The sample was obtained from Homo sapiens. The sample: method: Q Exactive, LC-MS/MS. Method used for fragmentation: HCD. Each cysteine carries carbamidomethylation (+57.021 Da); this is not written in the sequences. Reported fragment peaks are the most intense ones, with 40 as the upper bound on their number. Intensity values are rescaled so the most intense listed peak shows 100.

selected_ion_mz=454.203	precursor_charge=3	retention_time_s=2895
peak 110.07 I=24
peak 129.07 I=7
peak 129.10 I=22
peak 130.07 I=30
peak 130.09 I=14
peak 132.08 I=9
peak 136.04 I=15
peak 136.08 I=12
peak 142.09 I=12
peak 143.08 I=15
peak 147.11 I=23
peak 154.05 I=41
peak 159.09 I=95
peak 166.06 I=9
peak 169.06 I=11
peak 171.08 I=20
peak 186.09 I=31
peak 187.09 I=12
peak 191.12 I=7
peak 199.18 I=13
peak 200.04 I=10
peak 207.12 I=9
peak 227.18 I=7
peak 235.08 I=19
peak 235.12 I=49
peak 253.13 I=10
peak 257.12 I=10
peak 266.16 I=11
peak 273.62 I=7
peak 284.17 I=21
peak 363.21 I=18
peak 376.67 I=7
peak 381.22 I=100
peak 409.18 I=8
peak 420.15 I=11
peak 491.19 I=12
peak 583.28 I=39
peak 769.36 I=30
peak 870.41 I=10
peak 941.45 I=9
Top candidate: SM(+15.99)GQATWSDPHK
Match probability: 99%
Matched intensity: 72%; Backbone bonds with an ion: 8 of 11; From protein: L-xylulose reductase (DCXR, Q7Z4W1); Measured neutral mass: 1359.587 Da
Marked peaks:
110.07 immonium H
129.10 y1-H2O+
130.09 y1-NH3+
147.11 y1+
159.09 immonium W
171.08 b2-CH4SO+
186.09 GQ internal
191.12 y3++
207.12 PH-CO internal
235.08 b2+
235.12 PH internal
257.12 GQA internal
266.16 y2-H2O+
284.17 y2+
363.21 y3-H2O+
376.67 y6-NH3++
381.22 y3+
420.15 b4+
491.19 b5+
583.28 y5+
769.36 y6+
870.41 y7+
941.45 y8+